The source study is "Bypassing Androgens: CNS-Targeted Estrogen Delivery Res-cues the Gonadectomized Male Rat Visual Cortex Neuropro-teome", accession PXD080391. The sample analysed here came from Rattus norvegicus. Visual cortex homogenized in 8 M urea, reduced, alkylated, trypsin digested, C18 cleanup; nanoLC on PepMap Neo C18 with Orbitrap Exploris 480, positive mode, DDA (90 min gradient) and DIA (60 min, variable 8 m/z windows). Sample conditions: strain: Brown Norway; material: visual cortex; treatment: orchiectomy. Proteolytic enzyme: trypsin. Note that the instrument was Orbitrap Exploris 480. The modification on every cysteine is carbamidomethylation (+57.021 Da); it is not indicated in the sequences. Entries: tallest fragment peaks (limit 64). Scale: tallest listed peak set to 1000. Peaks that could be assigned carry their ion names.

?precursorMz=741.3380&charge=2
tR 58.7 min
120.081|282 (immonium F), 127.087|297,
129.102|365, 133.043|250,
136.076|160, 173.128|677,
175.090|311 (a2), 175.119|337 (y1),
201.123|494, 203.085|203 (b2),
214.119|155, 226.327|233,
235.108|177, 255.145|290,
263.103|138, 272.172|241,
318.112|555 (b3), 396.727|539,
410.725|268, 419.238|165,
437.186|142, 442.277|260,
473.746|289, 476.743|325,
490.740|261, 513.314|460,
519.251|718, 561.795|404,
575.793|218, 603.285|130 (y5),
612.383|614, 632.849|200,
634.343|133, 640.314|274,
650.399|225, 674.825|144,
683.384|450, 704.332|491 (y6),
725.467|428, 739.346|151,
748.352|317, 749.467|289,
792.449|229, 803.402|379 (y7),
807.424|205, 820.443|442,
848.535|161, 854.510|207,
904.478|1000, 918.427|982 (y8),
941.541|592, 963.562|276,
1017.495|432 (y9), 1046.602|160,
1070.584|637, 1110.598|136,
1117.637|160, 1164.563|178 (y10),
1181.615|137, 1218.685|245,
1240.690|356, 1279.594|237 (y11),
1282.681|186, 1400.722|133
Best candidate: AMDFVDVTENNAR (confidence 0.99)
Chemical formula: C61H96N18O23S | Calculated mass: 1480.6616 Da | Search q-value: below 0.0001 | Protein match: Glutamine amidotransferase-like class 1 domain-containing protein 1 (Gatd1, M0R4Z8) | Organism: Rattus norvegicus | Measured neutral mass: 1480.661 Da | Order not fixed by the main ion series: A1-M2, E9-A12
Further peaks fit a co-eluting peptide: TVTAM(+15.99)DVVYALKR/2 at m/z 741.90, with b2 201.12, y5 650.40, y6 749.47, y7 848.54, y8 963.56, y9 1110.60, y11 1282.68